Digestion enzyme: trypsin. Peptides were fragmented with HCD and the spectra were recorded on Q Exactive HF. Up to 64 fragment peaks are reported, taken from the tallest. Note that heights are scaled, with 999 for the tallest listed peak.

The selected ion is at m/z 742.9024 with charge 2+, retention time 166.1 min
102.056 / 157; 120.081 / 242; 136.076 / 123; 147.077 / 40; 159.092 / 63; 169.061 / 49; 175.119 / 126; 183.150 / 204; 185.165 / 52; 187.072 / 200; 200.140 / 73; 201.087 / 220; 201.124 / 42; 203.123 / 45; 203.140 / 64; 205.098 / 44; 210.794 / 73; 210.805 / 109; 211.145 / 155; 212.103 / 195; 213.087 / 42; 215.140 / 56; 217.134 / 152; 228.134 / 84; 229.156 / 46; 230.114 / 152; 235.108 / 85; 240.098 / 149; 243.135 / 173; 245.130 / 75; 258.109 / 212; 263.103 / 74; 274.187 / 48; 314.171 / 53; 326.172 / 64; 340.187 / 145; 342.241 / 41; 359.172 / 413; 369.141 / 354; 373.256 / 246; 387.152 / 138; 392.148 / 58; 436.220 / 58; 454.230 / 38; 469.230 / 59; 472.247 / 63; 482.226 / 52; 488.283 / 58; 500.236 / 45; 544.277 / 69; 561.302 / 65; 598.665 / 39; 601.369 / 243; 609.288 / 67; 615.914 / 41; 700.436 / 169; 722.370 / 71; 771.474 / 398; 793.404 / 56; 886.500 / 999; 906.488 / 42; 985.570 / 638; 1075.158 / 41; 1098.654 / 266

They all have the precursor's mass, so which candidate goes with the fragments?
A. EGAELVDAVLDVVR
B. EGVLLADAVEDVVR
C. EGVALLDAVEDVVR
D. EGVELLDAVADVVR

Best fit: A

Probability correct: 0.99
Fragment assignments: 102.056 [a1]; 169.061 [b2-H2O]; 175.119 [y1]; 187.072 [b2]; 201.087 [internal AE]; 215.140 [internal EL-CO]; 230.114 [a3]; 240.098 [b3-H2O]; 243.135 [internal EL]; 258.109 [b3]; 274.187 [y2]; 314.171 [internal AEL]; 369.141 [b4-H2O]; 373.256 [y3]; 387.152 [b4]; 482.226 [b5-H2O]; 488.283 [y4]; 500.236 [b5]; 601.369 [y5]; 700.436 [y6]; 771.474 [y7]; 886.500 [y8]; 985.570 [y9]; 1098.654 [y10]